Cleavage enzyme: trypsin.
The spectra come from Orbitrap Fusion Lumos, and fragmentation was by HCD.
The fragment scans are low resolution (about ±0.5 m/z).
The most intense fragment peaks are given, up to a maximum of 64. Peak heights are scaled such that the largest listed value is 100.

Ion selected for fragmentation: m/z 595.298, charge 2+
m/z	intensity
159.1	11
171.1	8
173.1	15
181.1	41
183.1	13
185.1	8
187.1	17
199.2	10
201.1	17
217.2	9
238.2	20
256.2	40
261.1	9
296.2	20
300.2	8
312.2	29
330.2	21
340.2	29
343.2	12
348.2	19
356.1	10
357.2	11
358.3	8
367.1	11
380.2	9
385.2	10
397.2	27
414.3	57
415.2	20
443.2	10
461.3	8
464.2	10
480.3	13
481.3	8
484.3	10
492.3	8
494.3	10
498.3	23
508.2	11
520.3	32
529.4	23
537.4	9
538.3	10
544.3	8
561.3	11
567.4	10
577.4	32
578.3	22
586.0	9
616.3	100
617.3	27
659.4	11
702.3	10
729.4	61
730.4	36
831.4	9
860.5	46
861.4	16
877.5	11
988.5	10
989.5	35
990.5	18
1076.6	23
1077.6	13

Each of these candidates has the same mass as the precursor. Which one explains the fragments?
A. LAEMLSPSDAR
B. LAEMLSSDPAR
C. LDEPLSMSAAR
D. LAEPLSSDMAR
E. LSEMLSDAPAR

Option E, LSEMLSDAPAR.

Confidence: 99%
Identified fragments: 616.3 is y6, 729.4 is y7, 414.3 is y4, 860.5 is y8, 256.2 is y5-H2O(2+), 730.4 is y7 13C, 989.5 is y9, 312.2 is b3-H2O, 617.3 is y6 13C, 397.2 is y4-NH3, 1076.6 is y10, 529.4 is y5, 330.2 is b3, 415.2 is y4 13C, 990.5 is y9 13C, 201.1 is b2, 861.4 is y8 13C, 173.1 is a2, 183.1 is b2-H2O, 1077.6 is y10 13C, 343.2 is y3, 443.2 is b4-H2O, 461.3 is b4